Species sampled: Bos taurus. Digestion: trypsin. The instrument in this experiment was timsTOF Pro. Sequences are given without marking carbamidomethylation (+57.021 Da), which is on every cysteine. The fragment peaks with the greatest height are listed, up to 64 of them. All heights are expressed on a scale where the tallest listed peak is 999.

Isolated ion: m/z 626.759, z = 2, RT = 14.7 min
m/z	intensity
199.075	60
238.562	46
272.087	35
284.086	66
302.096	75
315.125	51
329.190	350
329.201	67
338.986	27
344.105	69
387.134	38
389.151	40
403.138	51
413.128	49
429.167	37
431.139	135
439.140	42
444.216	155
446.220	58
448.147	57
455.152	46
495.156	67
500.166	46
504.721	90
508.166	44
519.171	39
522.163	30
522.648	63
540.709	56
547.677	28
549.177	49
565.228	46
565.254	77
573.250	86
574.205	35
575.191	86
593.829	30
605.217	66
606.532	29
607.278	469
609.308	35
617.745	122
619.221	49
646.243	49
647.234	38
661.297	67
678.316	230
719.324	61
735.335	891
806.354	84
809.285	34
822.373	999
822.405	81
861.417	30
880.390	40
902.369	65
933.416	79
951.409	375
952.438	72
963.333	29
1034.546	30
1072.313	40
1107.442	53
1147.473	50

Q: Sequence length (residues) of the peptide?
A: Peptide length = 12 residues.

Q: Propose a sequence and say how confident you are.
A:
1. DGEESGAYDGPR (0.99)

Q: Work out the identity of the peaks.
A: 284.086 is b3-H2O, 302.096 is b3, 329.190 is y3, 413.128 is b4-H2O, 431.139 is b4, 444.216 is y4, 575.191 is b6, 607.278 is y5, 617.745 is precursor-H2O++, 661.297 is y6-NH3, 678.316 is y6, 735.335 is y7, 809.285 is b8, 822.373 is y8, 951.409 is y9, 963.333 is b10-H2O

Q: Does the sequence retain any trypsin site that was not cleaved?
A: There are none.

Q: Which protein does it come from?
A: Protein disulfide-isomerase A3 (PDIA3, P38657), residues 108 to 119.